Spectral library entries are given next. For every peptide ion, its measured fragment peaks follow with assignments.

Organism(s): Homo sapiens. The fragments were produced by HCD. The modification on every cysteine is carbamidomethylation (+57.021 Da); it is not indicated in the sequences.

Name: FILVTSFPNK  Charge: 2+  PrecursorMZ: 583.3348
120.081   51 immonium F;
129.103   4 y(1)-H2O;
147.114   2 y(1);
167.083   2;
185.166   12 internal-LV-CO;
199.181   1 internal-IL-CO;
201.124   3 internal-VT;
212.103   12 internal-PN;
213.160   6 internal-LV;
227.176   2 internal-IL;
233.165   100 a(2);
244.130   1 y(2)-NH3;
261.160   58 b(2);
314.208   2 internal-LVT;
315.040   1;
315.207   1;
318.145   1;
323.172   2;
336.159   1;
340.199   8 y(3)-H2O;
341.183   9 y(3)-NH3;
358.209   68 y(3);
360.223   1;
374.244   14 b(3);
383.230   2;
401.239   1 internal-LVTS;
406.187   2;
444.252   1 y(8)-H2O++;
487.271   1 y(4)-H2O;
505.277   12 y(4);
512.286   1;
519.274   3;
525.271   1;
530.303   2;
592.312   9 y(5);
638.355   3;
649.324   3;
693.357   40 y(6);
749.362   3;
751.366   1;
792.426   29 y(7);
824.450   1;
887.505   2 b(8)-H2O;
905.511   49 b(8);
1018.601   1 y(9)
ID confidence: secure, 99%